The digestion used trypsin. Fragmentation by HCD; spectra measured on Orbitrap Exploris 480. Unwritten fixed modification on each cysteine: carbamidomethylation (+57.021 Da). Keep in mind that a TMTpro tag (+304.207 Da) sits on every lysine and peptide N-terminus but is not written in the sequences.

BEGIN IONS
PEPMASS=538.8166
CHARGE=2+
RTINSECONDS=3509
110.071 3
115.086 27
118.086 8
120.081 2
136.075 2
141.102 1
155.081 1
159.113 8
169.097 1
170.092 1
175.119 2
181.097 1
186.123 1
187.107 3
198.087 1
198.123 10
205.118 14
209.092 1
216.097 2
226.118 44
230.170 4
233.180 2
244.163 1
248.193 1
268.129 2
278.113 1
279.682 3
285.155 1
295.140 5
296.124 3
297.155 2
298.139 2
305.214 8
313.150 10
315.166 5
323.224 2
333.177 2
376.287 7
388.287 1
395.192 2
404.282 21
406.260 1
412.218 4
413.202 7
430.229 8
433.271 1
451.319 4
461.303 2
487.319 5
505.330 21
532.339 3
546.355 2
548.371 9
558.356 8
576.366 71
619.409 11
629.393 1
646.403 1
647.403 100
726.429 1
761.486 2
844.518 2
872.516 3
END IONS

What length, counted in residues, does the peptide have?
Length: 8 residues.

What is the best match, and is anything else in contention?
1) VTAAPQSV (confidence 99%)

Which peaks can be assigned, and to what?
118.086 = y1, 205.118 = y2, 333.177 = y3, 430.229 = y4, 404.282 = b1, 505.330 = b2, 576.366 = b3, 647.403 = b4, 872.516 = b6, 187.107 = y2-H2O, 315.166 = y3-H2O, 412.218 = y4-H2O, 413.202 = y4-NH3, 487.319 = b2-H2O, 558.356 = b3-H2O, 629.393 = b4-H2O, 376.287 = a1, 548.371 = a3, 619.409 = a4, 844.518 = a6, 141.102 = AP-CO internal, 169.097 = AP internal, 198.087 = QS-H2O internal, 198.123 = PQ-CO internal, 216.097 = QS internal, 226.118 = PQ internal, 295.140 = PQS-H2O internal, 297.155 = APQ internal, 313.150 = PQS internal, 305.214 = whole tag

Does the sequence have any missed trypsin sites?
There are none.

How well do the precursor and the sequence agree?
The m/z should be 538.8172 in theory, so the error is -1.1 ppm.

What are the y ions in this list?
y1, y2, y3 and y4.